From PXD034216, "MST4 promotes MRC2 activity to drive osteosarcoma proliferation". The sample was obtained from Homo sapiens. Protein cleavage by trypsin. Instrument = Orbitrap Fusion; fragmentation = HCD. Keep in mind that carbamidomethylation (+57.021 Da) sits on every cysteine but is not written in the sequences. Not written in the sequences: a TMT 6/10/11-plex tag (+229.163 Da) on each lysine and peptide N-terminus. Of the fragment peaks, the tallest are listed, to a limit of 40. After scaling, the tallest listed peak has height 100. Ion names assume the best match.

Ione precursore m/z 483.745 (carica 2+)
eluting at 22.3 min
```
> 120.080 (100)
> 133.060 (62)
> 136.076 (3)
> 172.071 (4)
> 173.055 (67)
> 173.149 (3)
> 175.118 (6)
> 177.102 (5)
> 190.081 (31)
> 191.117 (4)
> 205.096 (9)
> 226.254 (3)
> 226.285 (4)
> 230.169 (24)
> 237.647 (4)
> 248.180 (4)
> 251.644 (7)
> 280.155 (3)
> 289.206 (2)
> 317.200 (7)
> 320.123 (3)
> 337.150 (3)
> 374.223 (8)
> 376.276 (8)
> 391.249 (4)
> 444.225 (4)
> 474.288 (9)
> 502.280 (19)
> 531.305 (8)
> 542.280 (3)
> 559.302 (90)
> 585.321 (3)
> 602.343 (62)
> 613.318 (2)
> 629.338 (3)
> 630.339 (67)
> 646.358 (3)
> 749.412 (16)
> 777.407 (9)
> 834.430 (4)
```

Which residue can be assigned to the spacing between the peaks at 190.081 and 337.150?
Spacing 147.069 -> phenylalanine (F), residue mass 147.068.

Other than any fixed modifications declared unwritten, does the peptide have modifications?
None.

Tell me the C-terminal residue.
N, that is, asparagine.

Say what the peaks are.
y1 133.060; y2 190.081; y3 337.150; b1 317.200; b2 374.223; b3 502.280; b4 559.302; b5 630.339; b6 777.407; b7 834.430; y2-H2O 172.071; y2-NH3 173.055; y3-NH3 320.123; b4-NH3 542.280; b5-NH3 613.318; a1 289.206; a3 474.288; a4 531.305; a5 602.343; a6 749.412; int(FG-CO) 177.102; int(FG) 205.096; F immonium 120.080; whole tag 230.169

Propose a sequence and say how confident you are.
1) SGQGAFGN 0.99